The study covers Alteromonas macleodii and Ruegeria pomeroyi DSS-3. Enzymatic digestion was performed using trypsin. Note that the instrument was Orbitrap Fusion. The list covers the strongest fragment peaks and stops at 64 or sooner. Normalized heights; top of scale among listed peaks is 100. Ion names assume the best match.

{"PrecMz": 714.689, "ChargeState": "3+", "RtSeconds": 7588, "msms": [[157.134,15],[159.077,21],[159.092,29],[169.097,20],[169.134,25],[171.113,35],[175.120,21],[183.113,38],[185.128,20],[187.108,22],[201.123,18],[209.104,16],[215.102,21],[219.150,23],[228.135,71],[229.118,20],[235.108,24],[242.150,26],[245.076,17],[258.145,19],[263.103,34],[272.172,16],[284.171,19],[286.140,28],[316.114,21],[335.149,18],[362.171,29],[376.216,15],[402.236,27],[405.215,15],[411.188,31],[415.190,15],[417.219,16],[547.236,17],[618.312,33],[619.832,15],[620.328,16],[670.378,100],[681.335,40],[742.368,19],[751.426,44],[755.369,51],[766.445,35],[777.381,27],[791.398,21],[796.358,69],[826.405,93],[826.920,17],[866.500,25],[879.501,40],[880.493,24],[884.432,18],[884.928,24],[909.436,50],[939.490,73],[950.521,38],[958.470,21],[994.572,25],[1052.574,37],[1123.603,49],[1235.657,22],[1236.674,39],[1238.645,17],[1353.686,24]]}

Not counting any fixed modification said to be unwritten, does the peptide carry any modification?
No, there is none to report.

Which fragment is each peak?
{"402.236": "y(4)", "618.312": "y(6) +SE", "755.369": "y(7) +H", "826.405": "y(8) +A", "939.490": "y(9) +I", "1052.574": "y(10) +L", "1238.645": "y(11) +W", "619.832": "y(11) 2+", "1353.686": "y(12) +D", "777.381": "y(14) 2+ +AE", "826.920": "y(15) 2+ +V", "884.432": "y(16) 2+ +D", "228.135": "b(3) +GAV", "286.140": "internal DVA", "316.114": "internal AED", "362.171": "internal VFD", "159.092": "immonium W", "884.928": "y(16) 2+ isotope"}

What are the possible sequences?
1) GAVFDVAEDWLIAHSETGPK - 0.99
Probably co-isolated: TGVEGLYAIGDIAGAPWLAHK/3 at m/z 713.71, with b(2) 159.077, b(3) 258.145, y(2) 284.171, y(6) 751.426, b(8) 791.398, y(9) 950.521, y(12) 1235.657